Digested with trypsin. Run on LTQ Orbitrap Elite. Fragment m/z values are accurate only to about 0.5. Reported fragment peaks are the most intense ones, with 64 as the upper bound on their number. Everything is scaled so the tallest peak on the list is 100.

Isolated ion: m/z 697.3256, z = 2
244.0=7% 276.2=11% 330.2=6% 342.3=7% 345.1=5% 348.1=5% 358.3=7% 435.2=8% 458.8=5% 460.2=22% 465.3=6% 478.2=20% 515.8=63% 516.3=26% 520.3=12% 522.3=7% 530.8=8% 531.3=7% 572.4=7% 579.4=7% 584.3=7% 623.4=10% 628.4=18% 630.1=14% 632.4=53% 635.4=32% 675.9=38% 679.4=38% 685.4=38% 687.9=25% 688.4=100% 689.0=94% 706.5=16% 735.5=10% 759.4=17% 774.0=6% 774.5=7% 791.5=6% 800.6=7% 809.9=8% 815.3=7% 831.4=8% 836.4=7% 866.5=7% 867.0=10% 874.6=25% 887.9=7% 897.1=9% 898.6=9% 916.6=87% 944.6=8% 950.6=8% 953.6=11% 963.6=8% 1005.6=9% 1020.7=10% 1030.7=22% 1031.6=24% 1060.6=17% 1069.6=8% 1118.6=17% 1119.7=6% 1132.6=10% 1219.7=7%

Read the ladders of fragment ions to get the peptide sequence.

The neutral mass of the precursor (m/z 697.3256, 2+) is 1392.637 Da.

y ions read from the C-terminal end; the starting point is water plus a proton (19.018):
y2 276.2: +257.2 = perhaps A + W, or C(+57.02) + P, or E + K/Q, or R + T (order unknown)
y4 520.3: +244.1 = perhaps D + E, or F + P, or L/I + M, or M(+15.99) + P (order unknown)
y5 635.4: +115.1 = D
y6 706.5: +71.1 = A
y8 916.6: +210.1 = perhaps L/I + P (order unknown)
y9 1031.6: +115.0 = D
y10 1132.6: +101.0 = T
Going from the last y ion to the whole peptide (MH+): 261.0 = perhaps C(+57.02) + T, or F + N, or M(+15.99) + N (order unknown)

Stepping through the b ions from the N-terminus, beginning from a proton (1.007):
b? 478.2: +477.2 = unidentified residues
b? 759.4: +281.2 = unidentified residues
b? 874.6: +115.2 = D
b? 1005.6: +131.0 = M
b? 1118.6: +113.0 = L/I
b? 1219.7: +101.1 = T
What remains between the final b ion and the whole peptide (MH+, less water)? 155.9 = R

That gives (261.0 Da)TD(210.1 Da)ADMLTR; these steps do not settle the rest. L = Leu or Ile.

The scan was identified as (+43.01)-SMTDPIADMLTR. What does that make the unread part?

261.0 = (+43.01)-SM (calculated 261.078)
210.1 = PI (calculated 210.137)
Its calculated mass is 1392.638 Da, and the precursor gives 1392.637.

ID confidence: 90%
Peak annotations:
| m/z | ion |
|---|---|
| 244.0 | b2-H2O |
| 276.2 | y2 |
| 345.1 | b3-H2O |
| 458.8 | y8++ |
| 460.2 | b4-H2O |
| 478.2 | b4 |
| 516.3 | y9++ |
| 520.3 | y4 |
| 623.4 | y11-H2O++ |
| 632.4 | y11++ |
| 635.4 | y5 |
| 706.5 | y6 |
| 759.4 | b7 |
| 874.6 | b8 |
| 898.6 | y8-H2O |
| 916.6 | y8 |
| 1005.6 | b9 |
| 1031.6 | y9 |
| 1118.6 | b10 |
| 1119.7 | b10 isotope |
| 1132.6 | y10 |
| 1219.7 | b11 |